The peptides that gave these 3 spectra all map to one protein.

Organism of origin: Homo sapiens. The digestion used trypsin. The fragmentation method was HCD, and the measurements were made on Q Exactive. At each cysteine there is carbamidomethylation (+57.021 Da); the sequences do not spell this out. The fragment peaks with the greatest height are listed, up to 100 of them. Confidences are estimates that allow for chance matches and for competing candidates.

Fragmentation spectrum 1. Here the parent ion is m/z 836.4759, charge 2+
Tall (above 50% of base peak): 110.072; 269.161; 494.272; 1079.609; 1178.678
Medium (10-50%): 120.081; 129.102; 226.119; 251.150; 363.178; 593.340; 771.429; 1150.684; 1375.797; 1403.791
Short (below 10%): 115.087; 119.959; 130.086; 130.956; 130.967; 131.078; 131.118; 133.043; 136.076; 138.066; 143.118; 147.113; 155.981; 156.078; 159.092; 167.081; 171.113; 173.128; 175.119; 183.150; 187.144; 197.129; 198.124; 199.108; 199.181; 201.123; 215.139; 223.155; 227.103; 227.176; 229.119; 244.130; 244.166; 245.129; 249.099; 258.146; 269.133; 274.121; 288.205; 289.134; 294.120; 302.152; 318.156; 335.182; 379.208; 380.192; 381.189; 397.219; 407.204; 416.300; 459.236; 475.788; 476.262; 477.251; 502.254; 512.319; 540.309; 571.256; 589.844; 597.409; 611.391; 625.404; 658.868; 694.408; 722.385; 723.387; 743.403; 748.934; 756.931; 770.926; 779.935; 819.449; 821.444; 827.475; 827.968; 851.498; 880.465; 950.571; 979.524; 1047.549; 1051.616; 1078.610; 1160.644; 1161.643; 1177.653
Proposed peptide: LLERLPEVEVPQHL
Probability correct: 99%
Alternatives: none found
Fragment ions:
| m/z | ion |
|---|---|
| 110.072 | immonium H |
| 197.129 | internal VP |
| 198.124 | internal PQ-CO |
| 199.108 | internal PE-CO |
| 199.181 | a2 |
| 201.123 | internal EV-CO |
| 226.119 | internal PQ |
| 227.103 | internal PE |
| 227.176 | b2 |
| 229.119 | internal EV |
| 251.150 | y2-H2O |
| 269.161 | y2 |
| 363.178 | internal PQH |
| 379.208 | y3-H2O |
| 380.192 | y3-NH3 |
| 397.219 | y3 |
| 475.788 | b8^2 |
| 476.262 | y4-H2O |
| 477.251 | y4-NH3 |
| 494.272 | y4 |
| 512.319 | b4 |
| 540.309 | b9^2 |
| 589.844 | b10^2 |
| 593.340 | y5 |
| 597.409 | a5 |
| 625.404 | b5 |
| 658.868 | y11^2 |
| 722.385 | y6 |
| 723.387 | y12^2 |
| 770.926 | b13^2 |
| 771.429 | b13^2 M+1 |
| 779.935 | y13^2 |
| 821.444 | y7 |
| 827.475 | prec-H2O^2 |
| 827.968 | prec-NH3^2 |
| 851.498 | b7 |
| 950.571 | b8 |
| 1047.549 | y9 |
| 1051.616 | a9 |
| 1079.609 | b9 |
| 1150.684 | a10 |
| 1161.643 | b10-NH3 |
| 1178.678 | b10 |
| 1375.797 | a12 |
| 1403.791 | b12 |

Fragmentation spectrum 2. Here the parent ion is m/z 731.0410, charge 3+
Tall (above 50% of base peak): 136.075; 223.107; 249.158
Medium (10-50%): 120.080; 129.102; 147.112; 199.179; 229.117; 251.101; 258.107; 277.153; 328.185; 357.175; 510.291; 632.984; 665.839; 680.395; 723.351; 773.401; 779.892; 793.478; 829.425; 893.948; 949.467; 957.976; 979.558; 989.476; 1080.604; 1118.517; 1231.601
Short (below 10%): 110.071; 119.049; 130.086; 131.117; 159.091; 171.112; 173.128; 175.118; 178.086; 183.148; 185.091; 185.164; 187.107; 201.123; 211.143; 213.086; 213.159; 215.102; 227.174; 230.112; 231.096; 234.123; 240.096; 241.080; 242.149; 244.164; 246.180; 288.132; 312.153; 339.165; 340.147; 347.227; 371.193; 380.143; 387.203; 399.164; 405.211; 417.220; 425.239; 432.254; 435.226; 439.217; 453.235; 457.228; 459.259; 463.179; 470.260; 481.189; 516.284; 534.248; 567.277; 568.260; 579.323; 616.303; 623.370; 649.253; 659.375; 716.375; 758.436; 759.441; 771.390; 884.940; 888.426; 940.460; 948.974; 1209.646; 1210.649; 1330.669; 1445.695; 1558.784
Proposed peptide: YLQEVIDVLETDGHFREK
Probability correct: 99%
Alternatives: none found
Fragment ions:
| m/z | ion |
|---|---|
| 110.071 | immonium H |
| 120.080 | immonium F |
| 129.102 | y1-H2O |
| 130.086 | y1-NH3 |
| 136.075 | immonium Y |
| 147.112 | y1 |
| 185.164 | internal VI-CO |
| 187.107 | internal DV-CO |
| 201.123 | internal EV-CO |
| 213.086 | internal ET-H2O |
| 213.159 | internal VI |
| 215.102 | internal DV |
| 229.117 | internal EV |
| 230.112 | internal QE-CO |
| 231.096 | internal ET |
| 240.096 | internal QE-H2O |
| 242.149 | internal LQ |
| 249.158 | a2 |
| 258.107 | internal QE |
| 277.153 | b2 |
| 328.185 | internal VID |
| 339.165 | internal QEV-H2O |
| 357.175 | internal QEV |
| 371.193 | internal LQE |
| 387.203 | y6^2 |
| 405.211 | b3 |
| 432.254 | y3 |
| 457.228 | internal EVID |
| 470.260 | internal LQEV |
| 534.248 | b4 |
| 579.323 | y4 |
| 616.303 | y10^2 |
| 665.839 | y11^2 |
| 716.375 | y5 |
| 723.351 | y12^2 |
| 773.401 | y6 |
| 779.892 | y13^2 |
| 829.425 | y14^2 |
| 884.940 | y15-H2O^2 |
| 888.426 | y7 |
| 893.948 | y15^2 |
| 948.974 | y16-H2O^2 |
| 949.467 | b16-H2O^2 |
| 957.976 | y16^2 |
| 989.476 | y8 |
| 1118.517 | y9 |
| 1231.601 | y10 |
| 1330.669 | y11 |
| 1445.695 | y12 |
| 1558.784 | y13 |

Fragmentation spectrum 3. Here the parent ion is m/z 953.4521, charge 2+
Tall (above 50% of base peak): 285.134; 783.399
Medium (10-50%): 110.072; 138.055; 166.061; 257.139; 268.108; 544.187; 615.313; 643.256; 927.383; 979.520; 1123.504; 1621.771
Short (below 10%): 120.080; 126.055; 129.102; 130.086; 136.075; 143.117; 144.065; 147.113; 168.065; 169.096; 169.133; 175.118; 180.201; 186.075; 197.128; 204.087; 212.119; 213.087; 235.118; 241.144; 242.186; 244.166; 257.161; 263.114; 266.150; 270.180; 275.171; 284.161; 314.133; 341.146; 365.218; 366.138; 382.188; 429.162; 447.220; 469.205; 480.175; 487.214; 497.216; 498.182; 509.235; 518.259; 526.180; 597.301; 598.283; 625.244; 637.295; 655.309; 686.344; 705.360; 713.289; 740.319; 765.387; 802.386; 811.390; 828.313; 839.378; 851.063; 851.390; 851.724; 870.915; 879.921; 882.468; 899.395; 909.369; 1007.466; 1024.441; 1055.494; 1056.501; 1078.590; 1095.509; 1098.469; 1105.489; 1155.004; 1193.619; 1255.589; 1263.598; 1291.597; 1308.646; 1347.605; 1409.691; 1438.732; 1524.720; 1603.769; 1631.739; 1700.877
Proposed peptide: FHPDTDDVPVPAPAGDQK
Probability correct: 99%
Alternatives: none found
Fragment ions:
| m/z | ion |
|---|---|
| 110.072 | immonium H |
| 120.080 | immonium F |
| 129.102 | y1-H2O |
| 130.086 | y1-NH3 |
| 147.113 | y1 |
| 169.096 | internal PA |
| 169.133 | internal VP-CO |
| 197.128 | internal VP |
| 213.087 | internal PD |
| 235.118 | internal HP |
| 257.139 | a2 |
| 257.161 | y2-H2O |
| 266.150 | internal PAP |
| 275.171 | y2 |
| 285.134 | b2 |
| 314.133 | internal PDT |
| 341.146 | internal PAGD |
| 365.218 | internal PVPA |
| 382.188 | b3 |
| 429.162 | internal PDTD |
| 447.220 | y4 |
| 469.205 | internal PAGDQ |
| 497.216 | b4 |
| 509.235 | internal PAPAGD |
| 518.259 | y5 |
| 544.187 | internal PDTDD |
| 598.283 | y6-NH3 |
| 615.313 | y6 |
| 637.295 | b12-H2O^2 |
| 643.256 | internal PDTDDV |
| 686.344 | y7 |
| 713.289 | b6 |
| 765.387 | y8-H2O |
| 783.399 | y8 |
| 802.386 | y16-H2O^2 |
| 811.390 | y16^2 |
| 828.313 | b7 |
| 870.915 | y17-H2O^2 |
| 879.921 | y17^2 |
| 882.468 | y9 |
| 899.395 | a8 |
| 909.369 | b8-H2O |
| 927.383 | b8 |
| 979.520 | y10 |
| 1024.441 | b9 |
| 1078.590 | y11 |
| 1095.509 | a10 |
| 1105.489 | b10-H2O |
| 1123.504 | b10 |
| 1193.619 | y12 |
| 1263.598 | a12 |
| 1291.597 | b12 |
| 1308.646 | y13 |
| 1409.691 | y14 |
| 1524.720 | y15 |
| 1603.769 | y16-H2O |
| 1621.771 | y16 |
| 1631.739 | b16 |

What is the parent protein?
Nucleobindin-1 (NUCB1, Q02818).

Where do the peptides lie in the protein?
YLQEVIDVLETDGHFREK (54-71), FHPDTDDVPVPAPAGDQK (422-439), LLERLPEVEVPQHL (448-461).

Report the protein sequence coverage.
50 of its 461 residues (11%).